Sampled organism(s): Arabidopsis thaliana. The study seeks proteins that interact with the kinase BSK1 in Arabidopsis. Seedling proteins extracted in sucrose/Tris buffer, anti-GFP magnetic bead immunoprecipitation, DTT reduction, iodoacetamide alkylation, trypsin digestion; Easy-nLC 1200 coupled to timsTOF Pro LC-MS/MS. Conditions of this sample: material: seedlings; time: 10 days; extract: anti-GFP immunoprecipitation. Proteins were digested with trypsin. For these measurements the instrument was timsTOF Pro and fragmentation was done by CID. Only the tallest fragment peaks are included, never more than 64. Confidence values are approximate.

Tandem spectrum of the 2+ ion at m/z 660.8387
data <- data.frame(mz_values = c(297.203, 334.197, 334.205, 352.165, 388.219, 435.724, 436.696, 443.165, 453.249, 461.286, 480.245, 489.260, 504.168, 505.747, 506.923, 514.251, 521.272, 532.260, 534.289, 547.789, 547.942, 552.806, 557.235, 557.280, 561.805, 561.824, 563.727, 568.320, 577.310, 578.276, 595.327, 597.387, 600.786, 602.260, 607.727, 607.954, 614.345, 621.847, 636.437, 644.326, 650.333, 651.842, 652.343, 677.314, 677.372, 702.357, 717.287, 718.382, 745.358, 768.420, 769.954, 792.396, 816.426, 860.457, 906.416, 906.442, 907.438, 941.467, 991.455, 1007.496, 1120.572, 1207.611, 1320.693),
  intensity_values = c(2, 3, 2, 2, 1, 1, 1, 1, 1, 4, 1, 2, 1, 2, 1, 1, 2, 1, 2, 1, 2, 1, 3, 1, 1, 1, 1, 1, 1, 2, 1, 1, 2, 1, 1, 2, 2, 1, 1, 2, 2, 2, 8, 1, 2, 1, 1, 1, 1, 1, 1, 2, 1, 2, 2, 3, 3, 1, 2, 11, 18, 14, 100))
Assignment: LSLTNDTDKASR
Certainty: near certain
Monoisotopic mass: 1319.6681 Da
Explained intensity: 27%
Backbone bonds with an ion: 8 of 11
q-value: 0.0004
Precursor neutral mass: 1319.663 Da
Order taken from the database: K9-R12
Explained peaks:
461.286 → y4
521.272 → b10-H2O^2
644.326 → b6
651.842 → parent-H2O^2
652.343 → parent-NH3^2
677.372 → y6
745.358 → b7
792.396 → y7
906.416 → y8
1007.496 → y9
1120.572 → y10
1207.611 → y11